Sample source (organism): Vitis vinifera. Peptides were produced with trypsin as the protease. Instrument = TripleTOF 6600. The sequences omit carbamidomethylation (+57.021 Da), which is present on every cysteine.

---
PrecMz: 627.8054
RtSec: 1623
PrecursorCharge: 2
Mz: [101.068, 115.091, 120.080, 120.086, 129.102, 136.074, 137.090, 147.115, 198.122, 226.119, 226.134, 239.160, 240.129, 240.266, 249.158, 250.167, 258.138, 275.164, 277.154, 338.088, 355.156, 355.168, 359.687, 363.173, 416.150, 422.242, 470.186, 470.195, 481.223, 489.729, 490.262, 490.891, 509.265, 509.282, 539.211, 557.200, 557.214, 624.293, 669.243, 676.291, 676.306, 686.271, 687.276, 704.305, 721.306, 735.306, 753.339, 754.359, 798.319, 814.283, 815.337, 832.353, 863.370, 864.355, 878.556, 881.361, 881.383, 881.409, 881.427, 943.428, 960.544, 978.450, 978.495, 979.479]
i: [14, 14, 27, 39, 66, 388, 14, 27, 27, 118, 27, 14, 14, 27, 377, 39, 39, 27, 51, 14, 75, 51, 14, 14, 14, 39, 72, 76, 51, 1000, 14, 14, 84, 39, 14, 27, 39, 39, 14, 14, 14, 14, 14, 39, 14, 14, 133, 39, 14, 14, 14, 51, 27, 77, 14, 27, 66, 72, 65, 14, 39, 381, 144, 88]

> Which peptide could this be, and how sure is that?
YIPQEDSFQK
Probability correct: 99%

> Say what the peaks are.
y1+ (147.115), y2+ (275.164), y3+ (422.242), y4+ (509.265), y5+ (624.293), y6+ (753.339), y7+ (881.409), y8+ (978.450), y8++ (489.729), b2+ (277.154), y1-H2O+ (129.102), y2-NH3+ (258.138), y6-H2O+ (735.306), y7-H2O+ (863.370), y7-NH3+ (864.355), y8-NH3++ (481.223), b7-H2O+ (815.337), a2+ (249.158), internal PQ-CO (198.122), internal PQ (226.119), internal PQE (355.156), internal PQED (470.186), internal PQEDS (557.214), immonium Q (101.068), immonium F (120.080), immonium Y (136.074)

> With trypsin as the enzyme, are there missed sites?
There are none.